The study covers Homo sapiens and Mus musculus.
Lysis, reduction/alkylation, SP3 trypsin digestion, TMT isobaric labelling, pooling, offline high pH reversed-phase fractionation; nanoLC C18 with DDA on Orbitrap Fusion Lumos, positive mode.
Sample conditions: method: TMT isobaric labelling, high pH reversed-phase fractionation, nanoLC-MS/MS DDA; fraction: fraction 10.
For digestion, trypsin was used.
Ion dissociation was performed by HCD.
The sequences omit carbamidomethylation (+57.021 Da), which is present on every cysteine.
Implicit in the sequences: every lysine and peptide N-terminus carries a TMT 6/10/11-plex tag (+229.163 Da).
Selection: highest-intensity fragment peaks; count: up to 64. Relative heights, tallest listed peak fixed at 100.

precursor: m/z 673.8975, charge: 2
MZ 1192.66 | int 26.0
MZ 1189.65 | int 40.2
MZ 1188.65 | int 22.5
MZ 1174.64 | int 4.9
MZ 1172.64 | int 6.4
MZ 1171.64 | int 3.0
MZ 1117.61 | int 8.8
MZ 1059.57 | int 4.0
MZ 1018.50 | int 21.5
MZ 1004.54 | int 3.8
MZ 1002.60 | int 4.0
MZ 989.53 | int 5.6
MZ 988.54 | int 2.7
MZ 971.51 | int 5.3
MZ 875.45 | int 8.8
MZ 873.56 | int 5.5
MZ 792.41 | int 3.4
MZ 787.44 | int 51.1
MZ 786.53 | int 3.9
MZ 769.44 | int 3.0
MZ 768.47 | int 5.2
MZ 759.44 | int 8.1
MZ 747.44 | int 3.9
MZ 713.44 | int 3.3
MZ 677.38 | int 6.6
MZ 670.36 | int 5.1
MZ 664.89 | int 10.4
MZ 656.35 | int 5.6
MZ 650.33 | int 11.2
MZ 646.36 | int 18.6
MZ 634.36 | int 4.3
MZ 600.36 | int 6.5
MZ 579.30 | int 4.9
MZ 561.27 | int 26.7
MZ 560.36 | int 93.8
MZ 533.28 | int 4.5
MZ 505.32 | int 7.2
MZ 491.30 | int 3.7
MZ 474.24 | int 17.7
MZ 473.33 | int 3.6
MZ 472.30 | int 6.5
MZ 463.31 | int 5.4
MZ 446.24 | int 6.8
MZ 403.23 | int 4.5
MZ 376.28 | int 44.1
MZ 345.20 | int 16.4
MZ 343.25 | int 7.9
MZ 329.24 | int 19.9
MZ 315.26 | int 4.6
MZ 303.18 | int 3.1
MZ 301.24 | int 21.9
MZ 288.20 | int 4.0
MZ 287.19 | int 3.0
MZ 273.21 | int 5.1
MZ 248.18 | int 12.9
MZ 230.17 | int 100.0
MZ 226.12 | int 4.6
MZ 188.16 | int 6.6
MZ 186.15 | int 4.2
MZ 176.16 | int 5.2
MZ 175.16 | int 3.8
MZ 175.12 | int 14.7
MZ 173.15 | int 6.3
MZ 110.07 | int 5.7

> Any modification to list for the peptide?
Negative.

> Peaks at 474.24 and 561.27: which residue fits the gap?
The separation is 87.03, consistent with serine (S) at residue mass 87.03.

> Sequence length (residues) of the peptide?
Peptide length = 8 residues.

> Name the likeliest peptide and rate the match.
DESLLPSK (prob. 95%)

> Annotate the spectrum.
[(230.17, "cleaved tag"), (560.36, "y3"), (787.44, "b5"), (376.28, "y1"), (561.27, "b3"), (474.24, "b2"), (345.20, "b1"), (664.89, "prec-H2O++"), (759.44, "a5"), (446.24, "a2"), (656.35, "b4-H2O"), (873.56, "y6"), (463.31, "y2"), (533.28, "a3"), (1002.60, "y7"), (786.53, "y5")]